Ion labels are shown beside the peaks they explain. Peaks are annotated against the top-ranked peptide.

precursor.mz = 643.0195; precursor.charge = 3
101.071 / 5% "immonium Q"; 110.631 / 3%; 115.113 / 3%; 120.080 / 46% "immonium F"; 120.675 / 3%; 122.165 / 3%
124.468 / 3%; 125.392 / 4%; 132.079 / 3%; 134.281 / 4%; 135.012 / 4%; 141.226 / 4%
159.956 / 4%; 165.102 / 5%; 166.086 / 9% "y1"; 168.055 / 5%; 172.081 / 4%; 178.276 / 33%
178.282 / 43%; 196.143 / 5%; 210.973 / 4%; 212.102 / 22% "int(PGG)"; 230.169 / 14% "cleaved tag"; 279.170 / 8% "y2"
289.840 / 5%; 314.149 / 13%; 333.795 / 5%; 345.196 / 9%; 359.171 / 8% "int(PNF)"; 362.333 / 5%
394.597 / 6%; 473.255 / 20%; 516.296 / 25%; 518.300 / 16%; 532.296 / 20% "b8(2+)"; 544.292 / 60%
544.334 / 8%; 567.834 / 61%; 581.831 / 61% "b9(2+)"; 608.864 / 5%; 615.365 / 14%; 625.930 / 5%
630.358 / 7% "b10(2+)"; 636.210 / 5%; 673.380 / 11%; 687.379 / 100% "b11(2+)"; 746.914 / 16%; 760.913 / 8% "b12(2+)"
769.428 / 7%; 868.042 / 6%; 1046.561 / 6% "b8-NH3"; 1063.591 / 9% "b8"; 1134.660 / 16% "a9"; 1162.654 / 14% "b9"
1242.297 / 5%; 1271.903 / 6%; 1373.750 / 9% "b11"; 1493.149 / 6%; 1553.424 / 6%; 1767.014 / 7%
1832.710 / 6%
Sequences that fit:
- [TMT6plex]-YVRPGGGFVPNFQLF - very high
PTMs: a TMT 6/10/11-plex tag on the N-terminus | Calculated mass: 1926.0355 Da | Explained intensity: 43% | Cleavages seen: 7 of 14 | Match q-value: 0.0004 | Protein: Glutathione peroxidase (GPX3, A0A8C0RBQ1) | Protein positions: 120-134 | Termini: one end was not made by the enzyme

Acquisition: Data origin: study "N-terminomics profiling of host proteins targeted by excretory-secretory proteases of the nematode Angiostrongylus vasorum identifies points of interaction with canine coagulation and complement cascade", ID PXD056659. Organisms in this study: Canis lupus familiaris and Angiostrongylus vasorum. Sample conditions: material: serum; health: healthy; tmt channels: Angiostrongylus vasorum ESP-treated and PBS control, 5 dogs each; extract: post-polymer N-terminal peptides (TAILS). The peptides result from digestion with trypsin. Precursors were fragmented using HCD; instrument: Orbitrap Fusion Lumos.